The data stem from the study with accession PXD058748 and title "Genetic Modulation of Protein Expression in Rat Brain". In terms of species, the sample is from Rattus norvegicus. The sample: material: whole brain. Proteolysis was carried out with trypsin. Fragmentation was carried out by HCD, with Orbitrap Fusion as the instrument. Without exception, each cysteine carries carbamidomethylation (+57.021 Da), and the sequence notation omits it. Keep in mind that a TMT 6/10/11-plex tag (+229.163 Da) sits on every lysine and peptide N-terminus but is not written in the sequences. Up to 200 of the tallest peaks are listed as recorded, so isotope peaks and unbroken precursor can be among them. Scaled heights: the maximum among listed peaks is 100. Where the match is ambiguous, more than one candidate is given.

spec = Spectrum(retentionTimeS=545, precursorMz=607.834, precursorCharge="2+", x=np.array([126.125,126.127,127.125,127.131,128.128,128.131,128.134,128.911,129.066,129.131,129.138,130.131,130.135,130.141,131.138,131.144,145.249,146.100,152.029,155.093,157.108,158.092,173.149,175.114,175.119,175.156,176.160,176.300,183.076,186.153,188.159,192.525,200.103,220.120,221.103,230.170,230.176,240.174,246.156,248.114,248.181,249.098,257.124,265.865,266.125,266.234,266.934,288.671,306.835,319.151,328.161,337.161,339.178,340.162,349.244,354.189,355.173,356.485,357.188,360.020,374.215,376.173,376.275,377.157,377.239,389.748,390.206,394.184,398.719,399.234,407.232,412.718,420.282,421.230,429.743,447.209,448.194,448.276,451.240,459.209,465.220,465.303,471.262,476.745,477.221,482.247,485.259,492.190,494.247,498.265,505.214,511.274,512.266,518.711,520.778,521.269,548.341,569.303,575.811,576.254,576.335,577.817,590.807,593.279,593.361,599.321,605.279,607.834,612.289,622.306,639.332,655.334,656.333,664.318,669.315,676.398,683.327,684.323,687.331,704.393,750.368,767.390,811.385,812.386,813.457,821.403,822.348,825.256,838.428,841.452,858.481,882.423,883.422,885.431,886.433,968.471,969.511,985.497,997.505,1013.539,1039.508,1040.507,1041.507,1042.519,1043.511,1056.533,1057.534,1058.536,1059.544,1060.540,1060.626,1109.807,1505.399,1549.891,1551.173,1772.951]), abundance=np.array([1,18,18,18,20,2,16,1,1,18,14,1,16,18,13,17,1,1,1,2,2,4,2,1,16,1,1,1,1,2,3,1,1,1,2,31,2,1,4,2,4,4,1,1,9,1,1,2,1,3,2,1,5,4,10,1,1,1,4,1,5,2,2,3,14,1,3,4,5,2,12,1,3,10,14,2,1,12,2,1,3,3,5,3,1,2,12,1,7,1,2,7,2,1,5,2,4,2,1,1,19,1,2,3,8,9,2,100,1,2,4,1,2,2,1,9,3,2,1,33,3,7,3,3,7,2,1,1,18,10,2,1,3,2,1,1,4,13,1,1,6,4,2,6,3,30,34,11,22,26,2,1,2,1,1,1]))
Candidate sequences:
* FAQQHQAR - 99%
Calculated mass: 1213.6519 Da
Intensity explained: 62%
Bond coverage: 7 of 7
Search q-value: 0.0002
Protein's organism: Rattus norvegicus
Observed mass: 1213.653 Da
Stretches of unproven order: none
Peaks accounted for: reporter ion 126.125, reporter ion 126.127, reporter ion 127.125, reporter ion 127.131, reporter ion 128.128, reporter ion 128.131, reporter ion 128.134, reporter ion 129.131, reporter ion 129.138, reporter ion 130.131, reporter ion 130.135, reporter ion 130.141, reporter ion 131.138, reporter ion 131.144, y1-H2O 157.108, y1-NH3 158.092, y1 175.119, whole tag 230.170, y2 246.156, int AQQ 328.161, int HQA 337.161, a1 349.244, y3-NH3 357.188, y3 374.215, b1 377.239, int QQH 394.184, b5-NH3++ 412.718, a2 420.282, b5++ 421.230, b2 448.276, int AQQH 465.220, b6-NH3++ 476.745, b6++ 485.259, y4-NH3 494.247, y4 511.274, b7-NH3++ 512.266, b7++ 520.778, a3 548.341, b3 576.335, precursor-NH3++ 599.321, precursor++ 607.834, y5-NH3 622.306, y5 639.332, a4 676.398, b4 704.393, y6-NH3 750.368, y6 767.390, a5 813.457, y7-NH3 821.403, y7 838.428, b5 841.452, b6 969.511